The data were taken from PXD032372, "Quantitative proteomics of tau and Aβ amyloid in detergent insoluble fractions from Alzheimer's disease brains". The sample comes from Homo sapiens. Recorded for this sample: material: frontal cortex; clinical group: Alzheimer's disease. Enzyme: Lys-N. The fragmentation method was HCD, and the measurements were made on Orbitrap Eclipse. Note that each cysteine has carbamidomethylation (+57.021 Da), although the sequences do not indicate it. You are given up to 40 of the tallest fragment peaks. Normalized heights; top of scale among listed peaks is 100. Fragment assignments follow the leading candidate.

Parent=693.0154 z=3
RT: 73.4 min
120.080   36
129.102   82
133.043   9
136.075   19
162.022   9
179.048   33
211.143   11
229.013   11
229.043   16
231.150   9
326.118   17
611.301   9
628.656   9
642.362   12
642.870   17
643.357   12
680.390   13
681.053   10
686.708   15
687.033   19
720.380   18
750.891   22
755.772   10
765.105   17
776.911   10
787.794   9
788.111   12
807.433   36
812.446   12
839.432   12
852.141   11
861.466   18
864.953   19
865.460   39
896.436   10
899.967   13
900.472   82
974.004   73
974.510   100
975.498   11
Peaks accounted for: 179.048 [y1] | 326.118 [y2] | 720.380 [b14++] | 776.911 [b15++] | 812.446 [b16++] | 120.080 [F immonium] | 133.043 [C(cam) immonium]
Top hit: KISNTAISISDHTALAQFC
ID confidence: probable, 90%
Alternative assignments: nothing close
Elemental formula: C89H145N25O30S; Monoisotopic mass: 2076.0310 Da; Bond coverage: 5 of 18; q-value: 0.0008; From protein: Trifunctional purine biosynthetic protein adenosine-3 (GART, P22102); Residues: 44-62; Taxon: Homo sapiens